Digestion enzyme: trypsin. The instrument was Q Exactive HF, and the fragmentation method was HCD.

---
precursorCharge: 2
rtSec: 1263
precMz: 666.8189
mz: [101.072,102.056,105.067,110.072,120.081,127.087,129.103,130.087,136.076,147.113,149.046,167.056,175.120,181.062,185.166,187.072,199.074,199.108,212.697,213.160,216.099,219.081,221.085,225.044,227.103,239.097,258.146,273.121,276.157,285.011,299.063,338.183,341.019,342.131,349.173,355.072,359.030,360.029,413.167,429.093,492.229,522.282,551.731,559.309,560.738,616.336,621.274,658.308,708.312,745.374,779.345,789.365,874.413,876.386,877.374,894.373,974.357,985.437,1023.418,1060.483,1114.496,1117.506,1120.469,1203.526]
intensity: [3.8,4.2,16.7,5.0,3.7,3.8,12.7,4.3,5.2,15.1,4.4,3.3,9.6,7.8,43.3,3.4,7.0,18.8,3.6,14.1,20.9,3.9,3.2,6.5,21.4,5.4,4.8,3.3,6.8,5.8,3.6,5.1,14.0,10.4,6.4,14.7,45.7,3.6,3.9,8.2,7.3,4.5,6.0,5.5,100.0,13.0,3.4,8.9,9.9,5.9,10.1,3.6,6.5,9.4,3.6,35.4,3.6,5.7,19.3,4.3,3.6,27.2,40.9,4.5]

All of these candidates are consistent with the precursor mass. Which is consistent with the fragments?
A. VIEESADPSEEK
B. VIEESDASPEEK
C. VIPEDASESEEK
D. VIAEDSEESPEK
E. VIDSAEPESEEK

C (VIPEDASESEEK). b and y ions matched in the spectrum: 6 for A, 5 for B, 11 for C, 5 for D and 7 for E.

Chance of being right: 99%
Identified fragments:
102.056 E immonium
129.103 y1-H2O
130.087 y1-NH3
147.113 y1
185.166 a2
187.072 int DA
199.108 int PE-CO
213.160 b2
227.103 int PE
258.146 y2-H2O
276.157 y2
342.131 int PED
413.167 int PEDA
492.229 y4
551.731 y10-H2O^2
560.738 y10^2
621.274 y5
658.308 precursor-NH3^2
708.312 y6
779.345 y7
894.373 y8
1023.418 y9
1120.469 y10